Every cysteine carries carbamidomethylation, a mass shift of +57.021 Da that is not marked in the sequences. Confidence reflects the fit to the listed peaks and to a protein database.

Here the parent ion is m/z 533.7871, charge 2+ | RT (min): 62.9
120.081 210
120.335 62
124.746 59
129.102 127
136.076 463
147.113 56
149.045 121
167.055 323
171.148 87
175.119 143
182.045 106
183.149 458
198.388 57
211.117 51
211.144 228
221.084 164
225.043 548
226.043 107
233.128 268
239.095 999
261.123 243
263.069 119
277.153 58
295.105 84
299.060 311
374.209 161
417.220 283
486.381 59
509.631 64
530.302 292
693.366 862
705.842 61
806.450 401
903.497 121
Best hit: YPIYLGANR (confident)
Modifications: none
Formula: C50H75N13O13
Error: -1.0 ppm
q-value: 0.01
Taxon: Physcomitrium patens
Neutral mass: 1065.560 Da
Residues the ladder does not order: G6-N8
Ions assigned: y1 = 175.119, y4 = 417.220, y5 = 530.302, y6 = 693.366, y7 = 806.450, y8 = 903.497, b2 = 261.123, b3 = 374.209, a2 = 233.128, internal PI-CO = 183.149, internal PI = 211.144, internal IY = 277.153, imm(Y) = 136.076

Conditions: Species listed for the study: Physcomitrium patens and Arabidopsis thaliana. Protein cleavage by trypsin. Spectra were acquired on Q Exactive.